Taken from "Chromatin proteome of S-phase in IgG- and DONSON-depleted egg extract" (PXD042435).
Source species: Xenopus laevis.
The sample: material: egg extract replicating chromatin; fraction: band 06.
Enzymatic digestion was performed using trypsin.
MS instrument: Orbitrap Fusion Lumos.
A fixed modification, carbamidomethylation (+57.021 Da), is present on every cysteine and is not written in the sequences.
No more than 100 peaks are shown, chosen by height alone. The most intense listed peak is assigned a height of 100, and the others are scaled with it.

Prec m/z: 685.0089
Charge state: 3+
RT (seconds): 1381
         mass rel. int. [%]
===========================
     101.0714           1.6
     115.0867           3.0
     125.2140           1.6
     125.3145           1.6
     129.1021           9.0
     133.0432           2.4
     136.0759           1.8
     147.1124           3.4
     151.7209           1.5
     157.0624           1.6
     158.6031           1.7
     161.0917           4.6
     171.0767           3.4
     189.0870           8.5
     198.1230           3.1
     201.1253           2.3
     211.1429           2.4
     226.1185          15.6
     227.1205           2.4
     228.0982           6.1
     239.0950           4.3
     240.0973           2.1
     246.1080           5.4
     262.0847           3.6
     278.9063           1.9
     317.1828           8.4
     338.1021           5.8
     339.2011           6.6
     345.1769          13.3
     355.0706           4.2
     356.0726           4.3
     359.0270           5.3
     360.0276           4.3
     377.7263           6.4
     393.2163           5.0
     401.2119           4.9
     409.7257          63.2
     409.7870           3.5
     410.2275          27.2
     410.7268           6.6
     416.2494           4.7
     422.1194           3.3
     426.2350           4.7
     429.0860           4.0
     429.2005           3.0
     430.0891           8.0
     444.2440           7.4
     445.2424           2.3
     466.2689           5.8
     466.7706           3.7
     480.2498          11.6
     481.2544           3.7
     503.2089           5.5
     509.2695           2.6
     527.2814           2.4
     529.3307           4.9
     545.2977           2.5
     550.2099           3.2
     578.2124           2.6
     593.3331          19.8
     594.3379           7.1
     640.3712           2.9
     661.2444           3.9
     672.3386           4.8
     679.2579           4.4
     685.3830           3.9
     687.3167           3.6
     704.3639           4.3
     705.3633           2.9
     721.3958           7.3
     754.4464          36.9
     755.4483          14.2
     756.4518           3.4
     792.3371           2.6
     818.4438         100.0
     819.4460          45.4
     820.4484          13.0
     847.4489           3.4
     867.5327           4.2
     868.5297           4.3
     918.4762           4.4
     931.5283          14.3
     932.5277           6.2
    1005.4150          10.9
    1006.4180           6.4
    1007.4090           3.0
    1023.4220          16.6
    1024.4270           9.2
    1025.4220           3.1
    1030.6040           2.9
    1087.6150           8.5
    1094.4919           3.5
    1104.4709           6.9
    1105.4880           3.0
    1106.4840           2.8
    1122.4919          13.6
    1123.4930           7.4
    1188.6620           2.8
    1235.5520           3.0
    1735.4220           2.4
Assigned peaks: imm(Q) = 101.0714, y1-18 = 129.1021, imm(C(cam)) = 133.0432, y1 = 147.1124, a2 = 161.0917, b2-18 = 171.0767, b2 = 189.0870, internal-PQ-28 = 198.1230, internal-VT = 201.1253, internal-LP = 211.1429, internal-PQ = 226.1185, internal-PQ isotope = 227.1205, b3-18 = 228.0982, b3 = 246.1080, internal-TC = 262.0847, a4 = 317.1828, internal-LPQ = 339.2011, b4 = 345.1769, y7-64(2+) = 377.7263, y3 = 393.2163, y7-17(2+) = 401.2119, y7(2+) = 409.7257, y7(2+) isotope = 410.2275, y7(2+) 2nd isotope = 410.7268, a5 = 416.2494, internal-TCC = 422.1194, b5-18 = 426.2350, b5 = 444.2440, y8(2+) = 466.2689, y8(2+) isotope = 466.7706, y4 = 480.2498, y4 isotope = 481.2544, b6-18 = 527.2814, y5-64 = 529.3307, b6 = 545.2977, y5 = 593.3331, y5 isotope = 594.3379, internal-PQLSM[Oxidation]V = 672.3386, b7-18 = 687.3167, y6-17 = 704.3639, y6-17 isotope = 705.3633, y6 = 721.3958, y7-64 = 754.4464, y7-64 isotope = 755.4483, y7-64 2nd isotope = 756.4518, y7 = 818.4438, y7 isotope = 819.4460, y7 2nd isotope = 820.4484, y8-64 = 867.5327, y8-64 isotope = 868.5297, y8 = 931.5283, y8 isotope = 932.5277, b10-18 = 1005.4150, b10-18 isotope = 1006.4180, b10 = 1023.4220, b10 isotope = 1024.4270, b10 2nd isotope = 1025.4220, y9 = 1030.6040, y10 = 1087.6150, a11 = 1094.4919, b11-18 = 1104.4709, b11 = 1122.4919, b11 isotope = 1123.4930, y11 = 1188.6620
Matches:
* TSGVVTCCTGVLPQLSM[Oxidation]VK - 99%
Formula: C85H149N23O29S3 | Error: -0.2 ppm | Share of listed intensity explained: 85% | Cleavages seen: 15 of 18 | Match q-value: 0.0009 | Residues the ladder does not order: T1-S2, M17-V18